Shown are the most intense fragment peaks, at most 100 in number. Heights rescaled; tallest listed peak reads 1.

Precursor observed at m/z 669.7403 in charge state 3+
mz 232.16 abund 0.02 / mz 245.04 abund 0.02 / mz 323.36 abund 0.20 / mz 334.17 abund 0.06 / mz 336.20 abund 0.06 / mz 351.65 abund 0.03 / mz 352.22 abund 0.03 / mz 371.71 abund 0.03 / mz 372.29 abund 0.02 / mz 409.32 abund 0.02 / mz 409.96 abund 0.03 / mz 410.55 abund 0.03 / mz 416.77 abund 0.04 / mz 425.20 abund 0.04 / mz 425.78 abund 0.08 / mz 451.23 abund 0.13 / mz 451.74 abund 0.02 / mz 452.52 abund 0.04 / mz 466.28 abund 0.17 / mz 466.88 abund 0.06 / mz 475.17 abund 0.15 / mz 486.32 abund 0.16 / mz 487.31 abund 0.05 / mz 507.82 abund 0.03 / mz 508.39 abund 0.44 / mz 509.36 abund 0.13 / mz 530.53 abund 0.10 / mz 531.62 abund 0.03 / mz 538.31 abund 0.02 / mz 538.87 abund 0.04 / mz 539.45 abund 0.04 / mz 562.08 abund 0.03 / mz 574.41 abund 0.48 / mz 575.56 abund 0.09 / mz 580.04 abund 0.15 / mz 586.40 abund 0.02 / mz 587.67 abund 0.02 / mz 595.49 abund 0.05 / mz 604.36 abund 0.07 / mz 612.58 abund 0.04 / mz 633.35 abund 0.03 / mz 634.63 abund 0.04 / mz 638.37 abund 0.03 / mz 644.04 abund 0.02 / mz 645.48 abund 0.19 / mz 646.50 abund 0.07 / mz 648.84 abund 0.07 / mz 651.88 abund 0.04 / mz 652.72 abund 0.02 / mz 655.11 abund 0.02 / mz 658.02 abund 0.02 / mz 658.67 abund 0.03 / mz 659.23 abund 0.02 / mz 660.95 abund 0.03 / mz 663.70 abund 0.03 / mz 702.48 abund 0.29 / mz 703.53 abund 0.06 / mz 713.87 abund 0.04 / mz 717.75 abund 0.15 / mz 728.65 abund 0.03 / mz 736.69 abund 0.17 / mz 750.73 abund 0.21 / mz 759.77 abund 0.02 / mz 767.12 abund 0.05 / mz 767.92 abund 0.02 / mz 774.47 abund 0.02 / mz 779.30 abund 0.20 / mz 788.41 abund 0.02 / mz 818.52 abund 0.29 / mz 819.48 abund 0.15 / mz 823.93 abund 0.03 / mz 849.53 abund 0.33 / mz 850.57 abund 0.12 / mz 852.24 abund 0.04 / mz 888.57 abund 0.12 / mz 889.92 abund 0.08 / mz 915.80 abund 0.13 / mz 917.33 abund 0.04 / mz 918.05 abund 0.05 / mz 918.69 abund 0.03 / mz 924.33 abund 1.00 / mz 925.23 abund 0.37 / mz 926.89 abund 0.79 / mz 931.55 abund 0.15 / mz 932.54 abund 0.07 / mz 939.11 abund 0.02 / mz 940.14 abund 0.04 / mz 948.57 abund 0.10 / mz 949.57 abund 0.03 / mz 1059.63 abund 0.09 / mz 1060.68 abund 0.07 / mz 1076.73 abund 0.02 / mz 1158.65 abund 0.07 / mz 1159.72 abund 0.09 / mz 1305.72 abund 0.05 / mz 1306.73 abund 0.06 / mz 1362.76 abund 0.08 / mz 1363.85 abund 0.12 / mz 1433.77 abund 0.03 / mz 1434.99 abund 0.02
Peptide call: [TMTpro]-GIVPFLQVFGHGK[TMTpro] 0.99
Mods: a TMTpro tag on the N-terminus and a TMTpro tag on K13 | Molecular formula: C84[13C]14H153N19[15N]4O21 | Error: +1.4 ppm | Cleavages seen: 10 of 12 | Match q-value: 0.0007 | From protein: Solute carrier family 12 member 5 (Slc12a5, Q91V14) | Location: 540-552 | Organism: Mus musculus | Observed mass: 2006.199 Da | Stretches of unproven order: G1-I2, P4-F5
Assigned peaks: {"y3²⁺": 323.36, "y1": 451.23, "b6²⁺": 466.28, "y6²⁺ or b2": 475.17, "y2": 508.39, "y2+i": 509.36, "b7²⁺": 530.53, "y7²⁺": 538.87, "b3": 574.41, "b3+i": 575.56, "b8²⁺": 580.04, "y8²⁺": 595.49, "y3": 645.48, "y3+i": 646.50, "y4": 702.48, "y4+i": 703.53, "y10²⁺": 717.75, "b11²⁺": 750.73, "y11²⁺": 767.12, "b12²⁺": 779.30, "b5": 818.52, "b5+i": 819.48, "y5": 849.53, "y5+i": 850.57, "b6 or y6-NH3": 931.55, "y6": 948.57, "y6+i": 949.57, "b7": 1059.63, "b7+i": 1060.68, "y7": 1076.73, "b8": 1158.65, "b9": 1305.72, "b10": 1362.76, "y10": 1433.77}

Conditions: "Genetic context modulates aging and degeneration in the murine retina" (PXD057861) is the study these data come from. Taxonomy: Mus musculus. The sample: material: retina; mixed conditions: nine mouse strains at 4, 12 and 18 months, both sexes, plus pooled carrier channel. The proteins had been digested by trypsin. Acquisition: CID on Orbitrap Eclipse. Fragments were measured at unit resolution, so match them within 0.5 m/z.